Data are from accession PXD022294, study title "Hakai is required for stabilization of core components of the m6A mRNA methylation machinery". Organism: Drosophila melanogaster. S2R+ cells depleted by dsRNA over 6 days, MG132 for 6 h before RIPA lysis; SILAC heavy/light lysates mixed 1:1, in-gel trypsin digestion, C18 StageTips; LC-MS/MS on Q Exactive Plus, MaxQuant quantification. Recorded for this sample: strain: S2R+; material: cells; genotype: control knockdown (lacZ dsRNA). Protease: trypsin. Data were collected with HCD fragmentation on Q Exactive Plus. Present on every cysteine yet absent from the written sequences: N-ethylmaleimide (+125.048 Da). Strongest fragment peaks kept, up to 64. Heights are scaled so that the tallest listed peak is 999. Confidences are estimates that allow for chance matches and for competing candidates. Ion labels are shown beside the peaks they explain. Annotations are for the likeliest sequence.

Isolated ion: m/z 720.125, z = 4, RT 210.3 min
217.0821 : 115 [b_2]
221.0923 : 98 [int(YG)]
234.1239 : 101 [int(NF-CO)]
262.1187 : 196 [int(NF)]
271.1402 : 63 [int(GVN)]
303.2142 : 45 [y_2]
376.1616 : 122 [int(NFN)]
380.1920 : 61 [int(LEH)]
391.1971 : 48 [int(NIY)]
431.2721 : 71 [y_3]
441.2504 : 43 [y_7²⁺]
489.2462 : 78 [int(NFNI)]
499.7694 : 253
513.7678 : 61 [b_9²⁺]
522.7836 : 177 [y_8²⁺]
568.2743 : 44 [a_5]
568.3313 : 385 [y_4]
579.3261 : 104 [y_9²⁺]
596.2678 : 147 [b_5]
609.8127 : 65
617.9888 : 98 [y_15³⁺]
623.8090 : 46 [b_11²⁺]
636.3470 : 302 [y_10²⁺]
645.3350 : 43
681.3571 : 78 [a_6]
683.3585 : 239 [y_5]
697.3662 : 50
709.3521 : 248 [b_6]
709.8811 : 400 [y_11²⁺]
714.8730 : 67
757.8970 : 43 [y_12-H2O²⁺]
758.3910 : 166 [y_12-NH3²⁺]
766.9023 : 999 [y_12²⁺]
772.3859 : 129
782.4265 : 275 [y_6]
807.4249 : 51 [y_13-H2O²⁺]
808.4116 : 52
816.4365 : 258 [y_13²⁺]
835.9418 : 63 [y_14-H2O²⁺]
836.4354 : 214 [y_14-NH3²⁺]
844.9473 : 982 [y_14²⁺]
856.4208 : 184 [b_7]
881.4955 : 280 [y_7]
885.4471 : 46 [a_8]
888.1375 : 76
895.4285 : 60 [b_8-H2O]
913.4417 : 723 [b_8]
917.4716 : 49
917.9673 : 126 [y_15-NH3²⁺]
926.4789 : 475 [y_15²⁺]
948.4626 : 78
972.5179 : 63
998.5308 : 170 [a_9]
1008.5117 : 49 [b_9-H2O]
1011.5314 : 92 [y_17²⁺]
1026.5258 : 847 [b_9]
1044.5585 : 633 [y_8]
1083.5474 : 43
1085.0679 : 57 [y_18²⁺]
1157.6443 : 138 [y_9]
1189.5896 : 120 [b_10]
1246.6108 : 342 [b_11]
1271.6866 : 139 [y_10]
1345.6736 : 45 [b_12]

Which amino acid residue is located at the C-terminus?
That is arginine (R).

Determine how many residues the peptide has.
Peptide length = 24 residues.

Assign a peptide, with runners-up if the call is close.
SELEHLFGLYGVNFNIYVVDHQKR
Certainty: 0.99
Could also be: none in contention

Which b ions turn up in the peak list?
b2, b5, b6, b7, b8, b9, b10, b11 and b12.